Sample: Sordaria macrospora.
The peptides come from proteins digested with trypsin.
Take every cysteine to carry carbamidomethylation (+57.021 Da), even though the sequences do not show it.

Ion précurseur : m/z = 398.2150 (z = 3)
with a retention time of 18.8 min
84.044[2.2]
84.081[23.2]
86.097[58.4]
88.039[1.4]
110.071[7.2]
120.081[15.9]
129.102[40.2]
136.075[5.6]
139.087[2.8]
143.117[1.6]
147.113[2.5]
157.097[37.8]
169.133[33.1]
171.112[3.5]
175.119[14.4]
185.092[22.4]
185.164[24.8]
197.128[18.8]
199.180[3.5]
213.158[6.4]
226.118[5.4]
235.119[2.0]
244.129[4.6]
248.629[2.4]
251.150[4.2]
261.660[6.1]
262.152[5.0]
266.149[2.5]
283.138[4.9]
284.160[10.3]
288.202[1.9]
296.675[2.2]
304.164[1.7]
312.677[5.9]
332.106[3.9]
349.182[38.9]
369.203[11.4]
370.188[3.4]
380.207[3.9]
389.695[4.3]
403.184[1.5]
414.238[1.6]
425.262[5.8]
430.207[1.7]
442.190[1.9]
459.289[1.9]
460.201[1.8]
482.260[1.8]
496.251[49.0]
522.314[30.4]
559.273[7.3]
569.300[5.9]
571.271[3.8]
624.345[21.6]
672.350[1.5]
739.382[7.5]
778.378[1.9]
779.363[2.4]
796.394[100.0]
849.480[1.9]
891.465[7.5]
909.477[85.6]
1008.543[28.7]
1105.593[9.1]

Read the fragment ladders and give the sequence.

A neutral mass of 1191.623 Da follows from the precursor at m/z 398.2150 with charge 3+.

y-ion ladder, read starting at the C-terminus, from H2O plus a proton (19.018):
y1 175.119: +156.101 = R
y2 262.152: +87.033 = S
y3 349.182: +87.030 = S
y4 496.251: +147.069 = F
y5 624.345: +128.094 = K
y7 796.394: +172.049 = a gap consistent with D + G
y8 909.477: +113.083 = L/I
y9 1008.543: +99.066 = V
y10 1105.593: +97.050 = P
From the last y ion to the intact peptide (MH+): 87.04 = S

b series, N-terminal end first, starting from the mass of a proton (1.007):
b2 185.092: +184.085 = a gap consistent with P + S
b3 284.160: +99.068 = V

Reading, N- to C-terminus: SPVL{172.049}KFSSR (unresolved stretches are given as masses). Any L could be I.

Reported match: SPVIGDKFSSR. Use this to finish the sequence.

GD weighs 172.048, for the gap of 172.049.
Its calculated mass is 1191.625 Da, and the precursor gives 1191.623.

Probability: 0.99
Annotation: 84.081 -> immonium K-NH3; 86.097 -> immonium L/I; 88.039 -> immonium D; 120.081 -> immonium F; 143.117 -> int IG-CO; 157.097 -> a2; 169.133 -> int PV-CO; 171.112 -> int IG; 175.119 -> y1; 185.092 -> b2; 185.164 -> int VI-CO; 197.128 -> int PV; 213.158 -> int VI; 244.129 -> int DK; 248.629 -> y4++; 262.152 -> y2; 266.149 -> b3-H2O; 284.160 -> b3; 304.164 -> y5-NH3++; 312.677 -> y5++; 349.182 -> y3; 369.203 -> y10+++; 370.188 -> y6++; 389.695 -> y7-H2O++; 482.260 -> int PVIGD; 496.251 -> y4; 624.345 -> y5; 778.378 -> y7-H2O; 779.363 -> y7-NH3; 796.394 -> y7; 891.465 -> y8-H2O; 909.477 -> y8; 1008.543 -> y9; 1105.593 -> y10